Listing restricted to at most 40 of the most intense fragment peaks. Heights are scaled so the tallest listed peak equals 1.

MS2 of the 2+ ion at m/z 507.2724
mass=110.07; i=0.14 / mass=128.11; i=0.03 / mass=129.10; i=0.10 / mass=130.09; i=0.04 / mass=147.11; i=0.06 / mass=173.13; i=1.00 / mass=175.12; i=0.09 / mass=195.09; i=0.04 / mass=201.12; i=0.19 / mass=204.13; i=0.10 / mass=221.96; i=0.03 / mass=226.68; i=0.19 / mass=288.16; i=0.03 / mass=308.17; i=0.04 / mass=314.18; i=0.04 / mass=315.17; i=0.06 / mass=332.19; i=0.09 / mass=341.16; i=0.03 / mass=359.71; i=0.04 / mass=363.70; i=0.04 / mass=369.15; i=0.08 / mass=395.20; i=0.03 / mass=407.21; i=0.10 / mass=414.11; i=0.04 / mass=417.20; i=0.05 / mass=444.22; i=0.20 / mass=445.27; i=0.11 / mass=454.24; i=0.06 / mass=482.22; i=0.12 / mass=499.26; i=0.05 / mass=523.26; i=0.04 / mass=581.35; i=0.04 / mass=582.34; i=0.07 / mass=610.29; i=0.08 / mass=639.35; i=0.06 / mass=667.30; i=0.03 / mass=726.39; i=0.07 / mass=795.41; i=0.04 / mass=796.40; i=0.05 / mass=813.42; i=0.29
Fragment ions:
y1 +K: 147.11
y2 +G: 204.13
y3 +Q: 332.19
y4 +L: 445.27
y5 +H: 582.34
y6 +G: 639.35
y7 +S: 726.39
y7²⁺: 363.70
y8 +S: 813.42
y8²⁺: 407.21
b2 +SL: 201.12
b3 +S: 288.16
y1-H2O: 129.10
y1-NH3: 130.09
y3-H2O: 314.18
y3-NH3: 315.17
y8-H2O: 795.41
y8-NH3: 796.40
a2: 173.13
GH internal: 195.09
GHL internal: 308.17
SSGH internal: 369.15
SGHL internal: 395.20
immonium H: 110.07
Leading candidate: SLSSGHLQGK 90%
Elemental formula: C42H72N14O15; Cleavages seen: 8 of 9; Measured neutral mass: 1012.530 Da; Order not shown by the fragments: S1-L2

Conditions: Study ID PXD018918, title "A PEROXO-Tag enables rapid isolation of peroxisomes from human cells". The biological source of the sample is Homo sapiens. Sample conditions: strain: HEK293T; material: whole-cell lysate; extract: none (whole-cell digest); pool: Control-PEROXO and HA-PEROXO cells combined, high pH fractionated. Digested with trypsin. The peptides were measured on Q Exactive HF-X.